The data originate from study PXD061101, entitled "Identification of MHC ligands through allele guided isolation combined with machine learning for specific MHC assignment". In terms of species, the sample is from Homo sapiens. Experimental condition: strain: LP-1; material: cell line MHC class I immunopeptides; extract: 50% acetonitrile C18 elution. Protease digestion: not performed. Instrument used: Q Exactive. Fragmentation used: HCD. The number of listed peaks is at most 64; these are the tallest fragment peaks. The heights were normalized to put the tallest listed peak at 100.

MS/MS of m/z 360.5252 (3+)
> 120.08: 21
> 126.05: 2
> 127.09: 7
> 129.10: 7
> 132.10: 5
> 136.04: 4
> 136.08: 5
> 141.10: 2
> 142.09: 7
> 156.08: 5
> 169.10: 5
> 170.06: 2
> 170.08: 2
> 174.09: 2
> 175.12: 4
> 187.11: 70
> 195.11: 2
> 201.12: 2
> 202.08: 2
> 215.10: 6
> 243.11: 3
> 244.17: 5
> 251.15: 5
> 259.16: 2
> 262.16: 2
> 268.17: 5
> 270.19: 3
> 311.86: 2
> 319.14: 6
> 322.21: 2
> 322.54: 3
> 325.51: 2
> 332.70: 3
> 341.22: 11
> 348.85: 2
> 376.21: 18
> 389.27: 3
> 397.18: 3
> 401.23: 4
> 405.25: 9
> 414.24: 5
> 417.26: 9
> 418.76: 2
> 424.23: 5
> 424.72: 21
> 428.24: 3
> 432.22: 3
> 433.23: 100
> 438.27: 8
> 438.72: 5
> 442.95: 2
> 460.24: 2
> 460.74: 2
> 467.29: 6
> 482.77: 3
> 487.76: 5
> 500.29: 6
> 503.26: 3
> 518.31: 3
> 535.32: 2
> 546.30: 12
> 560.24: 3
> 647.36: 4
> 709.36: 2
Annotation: immonium F 120.08, int NS-CO 174.09, y1 175.12, a2 187.11, int NS 202.08, b2 215.10, y4^2 259.16, y5^2 332.70, y6^2 376.21, y3-NH3 401.23, y7-H2O^2 424.23, y7-NH3^2 424.72, y7^2 433.23, y8^2 482.77, y4-NH3 500.29, y5-NH3 647.36
Candidate: DVNSFVRSR
Chance of being right: 99%
Modified residues: none; Calculated mass: 1078.5520 Da; Cleavages seen: 6 of 8; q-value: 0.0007; Protein match: Condensin complex subunit 1 (NCAPD2, Q15021); Residues: 375-383; Species: Homo sapiens; Stretches of unproven order: V6-S8